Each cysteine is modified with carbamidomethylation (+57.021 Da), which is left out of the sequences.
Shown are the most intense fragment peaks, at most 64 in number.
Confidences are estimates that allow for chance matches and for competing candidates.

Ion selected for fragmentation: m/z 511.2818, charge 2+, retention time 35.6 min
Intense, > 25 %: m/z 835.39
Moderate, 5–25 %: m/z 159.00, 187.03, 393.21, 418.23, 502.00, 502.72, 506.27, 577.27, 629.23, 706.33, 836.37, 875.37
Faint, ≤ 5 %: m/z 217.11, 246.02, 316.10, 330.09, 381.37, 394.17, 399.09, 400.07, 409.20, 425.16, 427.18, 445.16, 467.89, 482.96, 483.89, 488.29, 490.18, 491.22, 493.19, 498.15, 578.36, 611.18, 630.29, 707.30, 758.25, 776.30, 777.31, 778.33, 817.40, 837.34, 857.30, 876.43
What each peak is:
| m/z | ion |
|---|---|
| 835.39 | y7 |
| 836.37 | y7 iso1 |
| 187.03 | b2 |
| 393.21 | y3 |
| 706.33 | y6 |
| 159.00 | a2 |
| 418.23 | y7^2+ |
| 502.00 | prec-H2O^2+ |
| 875.37 | b8 |
| 629.23 | b6 |
| 577.27 | y5 |
| 506.27 | y4 |
| 246.02 | y2 |
| 316.10 | b3 |
| 445.16 | b4 |
| 776.30 | b7 |
| 707.30 | y6 iso1 |
| 611.18 | b6-H2O |
| 857.30 | b8-H2O |
| 498.15 | b5-H2O |
| 394.17 | y3 iso1 |
| 758.25 | b7-H2O |
| 876.43 | b8 iso1 |
| 777.31 | b7 iso1 |
| 630.29 | b6 iso1 |
| 578.36 | y5 iso1 |
Leading candidate: SVEEALFVK
P(correct): 99%
Modifications: none
Precursor error: -0.1 ppm
Cleavages seen: 7 of 8
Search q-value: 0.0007
Termini: one end was not made by the enzyme

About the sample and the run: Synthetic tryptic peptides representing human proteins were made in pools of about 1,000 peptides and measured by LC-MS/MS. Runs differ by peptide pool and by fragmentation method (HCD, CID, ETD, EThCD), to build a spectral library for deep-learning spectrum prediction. Sample conditions: run type: standard; material: synthetic tryptic peptide pool. Fragmentation: CID; instrument: Orbitrap Fusion ETD. The fragment scans are low resolution (about ±0.5 m/z). The sample consists of synthetic peptides.